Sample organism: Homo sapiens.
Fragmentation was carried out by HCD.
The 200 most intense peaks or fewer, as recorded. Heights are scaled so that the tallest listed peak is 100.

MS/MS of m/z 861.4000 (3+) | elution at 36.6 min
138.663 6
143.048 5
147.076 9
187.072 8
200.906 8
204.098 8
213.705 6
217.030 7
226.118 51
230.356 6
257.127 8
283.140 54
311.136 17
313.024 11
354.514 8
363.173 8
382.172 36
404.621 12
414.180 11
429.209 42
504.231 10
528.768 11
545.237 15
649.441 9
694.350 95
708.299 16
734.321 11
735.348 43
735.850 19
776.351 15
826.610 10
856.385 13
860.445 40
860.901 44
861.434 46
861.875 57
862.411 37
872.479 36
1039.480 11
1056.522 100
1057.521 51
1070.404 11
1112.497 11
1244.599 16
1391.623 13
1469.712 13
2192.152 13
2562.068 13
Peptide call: QQAAYYAQTSPQGMPQHPPAPQGQ selected as M+1
Conf.: highly likely, 90%
Chemical formula: C112H165N33O36S; Calculated monoisotopic mass: 2580.1816 Da; Intensity explained: 59%; Backbone bonds with an ion: 8 of 23; Protein's organism: Homo sapiens; Measured neutral mass: 2581.178 Da (M+1 peak)
Peak labels: 147.076 [y1] | 204.098 [y2] | 429.209 [y4] | 694.350 [y7] | 1056.522 [y10] | 528.768 [y10^2] | 1244.599 [y12] | 1469.712 [y14] | 735.348 [y14^2] | 257.127 [b2] | 1112.497 [b10] | 187.072 [y2-NH3] | 1039.480 [y10-NH3] | 311.136 [b3-NH3] | 382.172 [b4-NH3] | 545.237 [b5-NH3] | 708.299 [b6-NH3] | 226.118 [internal PQ] | 283.140 [internal PQG] | 414.180 [internal PQGM] | 735.850 [y14^2 13C] | 1057.521 [y10 13C]